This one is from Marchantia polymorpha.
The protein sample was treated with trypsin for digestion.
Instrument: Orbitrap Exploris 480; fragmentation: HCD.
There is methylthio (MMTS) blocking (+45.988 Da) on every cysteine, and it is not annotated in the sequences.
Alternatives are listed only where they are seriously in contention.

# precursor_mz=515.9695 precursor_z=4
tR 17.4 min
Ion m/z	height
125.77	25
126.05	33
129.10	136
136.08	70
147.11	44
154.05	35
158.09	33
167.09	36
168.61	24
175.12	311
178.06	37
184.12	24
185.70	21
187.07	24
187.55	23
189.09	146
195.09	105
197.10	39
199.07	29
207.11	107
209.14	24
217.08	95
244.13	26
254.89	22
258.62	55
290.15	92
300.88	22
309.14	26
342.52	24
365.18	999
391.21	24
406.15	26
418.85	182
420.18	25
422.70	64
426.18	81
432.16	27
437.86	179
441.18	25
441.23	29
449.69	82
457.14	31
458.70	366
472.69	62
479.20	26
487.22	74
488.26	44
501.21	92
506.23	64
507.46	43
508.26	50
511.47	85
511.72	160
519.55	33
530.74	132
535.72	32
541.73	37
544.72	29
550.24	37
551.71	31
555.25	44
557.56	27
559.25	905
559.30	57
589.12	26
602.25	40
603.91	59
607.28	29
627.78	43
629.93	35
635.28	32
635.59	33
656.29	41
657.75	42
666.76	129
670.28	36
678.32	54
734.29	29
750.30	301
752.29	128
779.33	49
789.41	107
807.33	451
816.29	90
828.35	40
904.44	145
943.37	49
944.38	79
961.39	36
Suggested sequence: AYRDEDGHGSEDGRPEDR, 99%
Matched intensity: 68%
Bonds covered: 13 of 17
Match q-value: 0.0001
Residues the ladder does not order: A1-R3, G13-R14, P15-E16
Annotation: 175.12: y1, 290.15: y2, 258.62: y4^2, 365.18: y6^2, 422.70: y7^2, 487.22: y8^2, 530.74: y9^2, 559.25: y10^2, 627.78: y11^2, 418.85: y11^3, 656.29: y12^2, 437.86: y12^3, 557.56: y15^3, 391.21: b3, 506.23: b4, 635.28: b5, 750.30: b6, 807.33: b7, 944.38: b8, 472.69: b8^2, 501.21: b9^2, 544.72: b10^2, 666.76: b12^2, 158.09: y1-17, 550.24: y10-18^2, 309.14: b5-18^2, 535.72: b10-18^2, 657.75: b12-18^2, 207.11: a2, 607.28: a5, 779.33: a7, 511.47: prec-18^4, 511.72: prec-17^4, 167.09: internal GH-28, 189.09: internal SE-28, 195.09: internal GH, 199.07: internal SE-18, 217.08: internal SE, 136.08: imm Y